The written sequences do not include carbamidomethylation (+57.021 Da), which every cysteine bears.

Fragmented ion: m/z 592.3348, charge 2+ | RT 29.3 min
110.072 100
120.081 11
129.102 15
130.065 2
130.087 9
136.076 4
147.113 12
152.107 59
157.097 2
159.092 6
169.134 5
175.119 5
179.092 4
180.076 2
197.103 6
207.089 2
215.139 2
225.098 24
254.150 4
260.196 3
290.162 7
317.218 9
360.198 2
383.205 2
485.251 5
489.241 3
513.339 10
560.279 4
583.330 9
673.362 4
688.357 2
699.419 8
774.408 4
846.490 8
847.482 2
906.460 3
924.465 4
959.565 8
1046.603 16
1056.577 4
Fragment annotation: 147.113 -> y1 +K; 260.196 -> y2 +L; 317.218 -> y3 +G; 513.339 -> y4 +K(+68.03); 699.419 -> y5 +W; 846.490 -> y6 +F; 959.565 -> y7 +L; 1046.603 -> y8 +S; 225.098 -> b2 +HS; 485.251 -> b4 +LF; 924.465 -> b7 +WK(+68.03)G; 129.102 -> y1-H2O; 130.087 -> y1-NH3; 207.089 -> b2-H2O; 906.460 -> b7-H2O; 197.103 -> a2; 583.330 -> precursor-H2O²⁺; 254.150 -> internal K(+68.03)G; 383.205 -> internal WK(+68.03); 110.072 -> immonium H; 120.081 -> immonium F; 159.092 -> immonium W
Ranking: {"HSLFWK(+68.03)GLK": "90%"}
Chemical formula: C59H86N14O12; Protein match: Superoxide dismutase [Mn] (sodA, P66828); Position in protein: 82-90; Organism: Escherichia coli; Precursor neutral mass: 1182.655 Da; Peptide ends: one end was not made by the enzyme

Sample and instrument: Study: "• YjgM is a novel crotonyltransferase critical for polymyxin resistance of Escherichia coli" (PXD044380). organism=Escherichia coli. Sample details: material: whole-cell protein; genotype: wild type; extract: crotonyl-lysine peptide enrichment. The peptides result from digestion with trypsin. Spectra from Q Exactive, fragmentation method HCD.